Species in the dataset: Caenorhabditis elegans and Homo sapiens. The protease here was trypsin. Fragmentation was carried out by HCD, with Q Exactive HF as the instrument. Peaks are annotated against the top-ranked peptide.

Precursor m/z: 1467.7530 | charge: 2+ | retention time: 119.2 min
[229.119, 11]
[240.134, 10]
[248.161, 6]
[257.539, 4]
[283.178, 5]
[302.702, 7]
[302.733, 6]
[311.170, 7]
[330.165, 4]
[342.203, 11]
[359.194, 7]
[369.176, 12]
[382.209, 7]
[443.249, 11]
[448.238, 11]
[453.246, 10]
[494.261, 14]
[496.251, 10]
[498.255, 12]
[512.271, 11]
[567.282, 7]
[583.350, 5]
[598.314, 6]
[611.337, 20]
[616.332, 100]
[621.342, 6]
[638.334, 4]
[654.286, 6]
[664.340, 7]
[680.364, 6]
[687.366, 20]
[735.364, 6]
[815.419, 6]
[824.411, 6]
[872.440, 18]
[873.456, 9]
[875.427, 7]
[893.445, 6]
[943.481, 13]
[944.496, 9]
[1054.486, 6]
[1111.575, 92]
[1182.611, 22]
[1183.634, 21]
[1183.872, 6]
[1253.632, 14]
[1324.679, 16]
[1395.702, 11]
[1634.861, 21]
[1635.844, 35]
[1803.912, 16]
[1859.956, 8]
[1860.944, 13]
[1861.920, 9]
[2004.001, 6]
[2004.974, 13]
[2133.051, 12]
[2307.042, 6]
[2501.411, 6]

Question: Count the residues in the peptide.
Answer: 35 residues.

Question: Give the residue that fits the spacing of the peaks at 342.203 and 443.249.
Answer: The distance between the peaks is 101.046, which fits the residue mass of threonine (T), 101.048.

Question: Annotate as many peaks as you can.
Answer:
| m/z | ion |
|---|---|
| 248.161 | y2 |
| 448.238 | y4 |
| 616.332 | y6 |
| 687.366 | y7 |
| 815.419 | y9 |
| 872.440 | y10 |
| 943.481 | y11 |
| 1111.575 | y13 |
| 1182.611 | y14 |
| 1253.632 | y15 |
| 1324.679 | y16 |
| 1395.702 | y17 |
| 1634.861 | y20 |
| 1859.956 | y23 |
| 2004.001 | y25 |
| 229.119 | b2 |
| 342.203 | b3 |
| 443.249 | b4 |
| 359.194 | y3-H2O |
| 598.314 | y6-H2O |
| 893.445 | y22-NH3++ |
| 512.271 | b5-H2O |
| 611.337 | b6-H2O |
| 240.134 | internal APA |
| 311.170 | internal APAA |
| 369.176 | internal PAAE |
| 382.209 | internal PAAAA |
| 453.246 | internal PAAAAA |
| 1860.944 | y23 iso1 |

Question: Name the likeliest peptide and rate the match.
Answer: N(deam)LITSVSSGAGSGPAPAAAAAAPAAGGAAPAAETK (95%)

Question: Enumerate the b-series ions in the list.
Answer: b2, b3 and b4.

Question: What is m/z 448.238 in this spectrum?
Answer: Peak at m/z 448.238, assigned y4: the last 4 residues (AETK), charge 1+.